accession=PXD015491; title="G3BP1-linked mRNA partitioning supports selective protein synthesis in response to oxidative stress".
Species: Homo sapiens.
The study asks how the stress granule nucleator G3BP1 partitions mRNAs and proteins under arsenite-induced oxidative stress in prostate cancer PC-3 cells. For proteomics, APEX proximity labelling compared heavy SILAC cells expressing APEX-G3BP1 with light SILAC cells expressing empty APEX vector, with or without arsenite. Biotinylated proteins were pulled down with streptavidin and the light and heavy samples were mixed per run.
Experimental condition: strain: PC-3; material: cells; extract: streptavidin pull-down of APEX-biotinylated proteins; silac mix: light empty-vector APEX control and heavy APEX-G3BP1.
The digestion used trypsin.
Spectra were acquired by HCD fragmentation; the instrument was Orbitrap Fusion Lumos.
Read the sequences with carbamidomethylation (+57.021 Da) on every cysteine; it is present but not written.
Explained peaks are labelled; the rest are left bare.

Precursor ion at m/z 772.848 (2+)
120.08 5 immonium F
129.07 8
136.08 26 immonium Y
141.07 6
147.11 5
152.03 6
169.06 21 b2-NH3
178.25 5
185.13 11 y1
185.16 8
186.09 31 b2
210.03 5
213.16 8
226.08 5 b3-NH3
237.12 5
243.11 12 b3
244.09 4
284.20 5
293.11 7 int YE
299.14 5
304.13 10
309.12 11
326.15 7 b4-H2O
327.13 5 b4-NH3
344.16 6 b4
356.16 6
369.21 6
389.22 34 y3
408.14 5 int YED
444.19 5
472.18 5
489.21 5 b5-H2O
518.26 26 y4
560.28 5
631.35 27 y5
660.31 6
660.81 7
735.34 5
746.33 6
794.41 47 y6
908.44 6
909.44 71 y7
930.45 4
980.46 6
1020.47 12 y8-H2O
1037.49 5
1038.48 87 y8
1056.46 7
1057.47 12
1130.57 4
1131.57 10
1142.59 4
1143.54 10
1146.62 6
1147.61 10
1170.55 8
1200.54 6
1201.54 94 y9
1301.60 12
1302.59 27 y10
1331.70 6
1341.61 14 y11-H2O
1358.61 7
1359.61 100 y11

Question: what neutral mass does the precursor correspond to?
Taking the proton mass 1.00728 off the m/z and then multiplying by 2 gives 1543.681 Da.

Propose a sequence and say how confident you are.
GQGTYEDYLEGFR(+10) 0.99

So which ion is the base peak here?
m/z 1359.61 corresponds to y11, i.e. the last 11 residues (GTYEDYLEGFR), charge 1+.

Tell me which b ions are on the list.
b2, b3 and b4.

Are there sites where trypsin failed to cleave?
The peptide contains none.

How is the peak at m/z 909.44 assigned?
Ion: y7. m/z: 909.44. Corresponds to the last 7 residues (DYLEGFR), charge 1+.